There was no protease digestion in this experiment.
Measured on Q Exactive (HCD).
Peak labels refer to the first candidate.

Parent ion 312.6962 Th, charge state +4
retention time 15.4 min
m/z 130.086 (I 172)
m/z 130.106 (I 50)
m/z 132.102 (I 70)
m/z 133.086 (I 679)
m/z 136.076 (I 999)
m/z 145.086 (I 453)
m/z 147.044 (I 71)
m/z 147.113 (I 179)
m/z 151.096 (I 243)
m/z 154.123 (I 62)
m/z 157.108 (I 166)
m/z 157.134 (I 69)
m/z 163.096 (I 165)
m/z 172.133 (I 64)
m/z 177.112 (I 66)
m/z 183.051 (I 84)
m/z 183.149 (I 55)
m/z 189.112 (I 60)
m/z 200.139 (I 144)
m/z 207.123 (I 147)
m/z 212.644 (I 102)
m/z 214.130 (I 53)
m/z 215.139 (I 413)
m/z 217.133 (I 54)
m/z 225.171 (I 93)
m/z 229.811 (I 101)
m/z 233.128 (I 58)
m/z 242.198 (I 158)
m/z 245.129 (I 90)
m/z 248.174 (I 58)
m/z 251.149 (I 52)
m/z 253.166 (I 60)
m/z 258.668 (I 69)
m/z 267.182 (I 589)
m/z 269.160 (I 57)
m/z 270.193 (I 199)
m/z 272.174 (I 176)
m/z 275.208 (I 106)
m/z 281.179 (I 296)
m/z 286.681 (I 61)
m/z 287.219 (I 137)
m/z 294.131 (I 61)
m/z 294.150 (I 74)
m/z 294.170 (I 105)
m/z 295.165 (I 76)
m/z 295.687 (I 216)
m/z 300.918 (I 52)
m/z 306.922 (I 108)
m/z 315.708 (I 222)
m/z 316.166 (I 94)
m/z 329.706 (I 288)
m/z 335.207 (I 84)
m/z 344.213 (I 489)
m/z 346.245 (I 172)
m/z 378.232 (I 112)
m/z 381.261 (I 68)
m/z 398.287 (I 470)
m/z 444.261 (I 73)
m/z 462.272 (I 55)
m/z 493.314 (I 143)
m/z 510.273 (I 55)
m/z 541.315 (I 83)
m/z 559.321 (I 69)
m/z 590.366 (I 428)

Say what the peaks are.
y1 +K (147.113) | y2 +K (275.208) | y3 +A (346.245) | y4 +F (493.314) | y5 +P (590.366) | y5++ (295.687) | y6++ +P (344.213) | y6+++ (229.811) | b2 +RL (270.193) | b3 +K (398.287) | b4++ +Y (281.179) | b5++ +P (329.706) | b6++ +P (378.232) | y1-NH3 (130.086) | b2-NH3 (253.166) | b3-NH3 (381.261) | b4-H2O++ (272.174) | a2 (242.198) | internal AK (200.139) | internal PF-CO (217.133) | internal PF (245.129) | internal PFA (316.166) | internal PFAK (444.261) | internal PPFAK (541.315) | Imm-Y (136.076)

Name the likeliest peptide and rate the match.
#1 RLKYPPFAKK (confident, 99%)

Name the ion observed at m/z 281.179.
The peak at m/z 281.179 comes from b4++, that is, the first 4 residues (RLKY), charge 2+.

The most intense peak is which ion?
The signal at m/z 136.076 corresponds to Imm-Y, namely the immonium ion of tyrosine.

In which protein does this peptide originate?
3'-5' exoribonuclease 1 (ERI1, Q8IV48), residues 247 to 256.

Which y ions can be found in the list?
y1, y2, y3, y4, y5 and y6.